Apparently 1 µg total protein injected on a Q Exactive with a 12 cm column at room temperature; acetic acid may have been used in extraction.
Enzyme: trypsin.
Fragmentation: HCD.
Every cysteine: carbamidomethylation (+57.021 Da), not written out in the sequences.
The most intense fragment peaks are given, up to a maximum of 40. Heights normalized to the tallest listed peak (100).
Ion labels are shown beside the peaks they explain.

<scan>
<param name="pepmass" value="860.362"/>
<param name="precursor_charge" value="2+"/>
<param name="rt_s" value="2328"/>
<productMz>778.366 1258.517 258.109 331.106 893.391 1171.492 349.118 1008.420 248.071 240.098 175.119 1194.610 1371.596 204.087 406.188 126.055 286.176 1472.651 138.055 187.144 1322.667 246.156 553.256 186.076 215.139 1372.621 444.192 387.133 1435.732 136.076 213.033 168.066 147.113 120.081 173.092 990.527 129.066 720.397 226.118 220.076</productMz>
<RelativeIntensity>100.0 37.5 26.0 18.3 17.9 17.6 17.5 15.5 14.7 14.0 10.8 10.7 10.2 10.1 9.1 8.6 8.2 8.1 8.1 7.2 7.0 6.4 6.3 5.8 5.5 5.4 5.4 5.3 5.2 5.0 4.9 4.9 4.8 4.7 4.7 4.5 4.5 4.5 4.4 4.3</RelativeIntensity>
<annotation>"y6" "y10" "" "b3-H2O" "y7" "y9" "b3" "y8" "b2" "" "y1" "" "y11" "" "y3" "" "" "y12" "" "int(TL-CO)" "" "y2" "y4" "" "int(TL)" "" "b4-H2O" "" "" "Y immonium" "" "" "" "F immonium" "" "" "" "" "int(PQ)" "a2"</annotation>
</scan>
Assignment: SCTLSYDDPQFCAR (very high, 99%)
Elemental formula: C71H106N20O26S2; Backbone bonds with an ion: 11 of 13; Stretches of unproven order: S1-C2, P9-Q10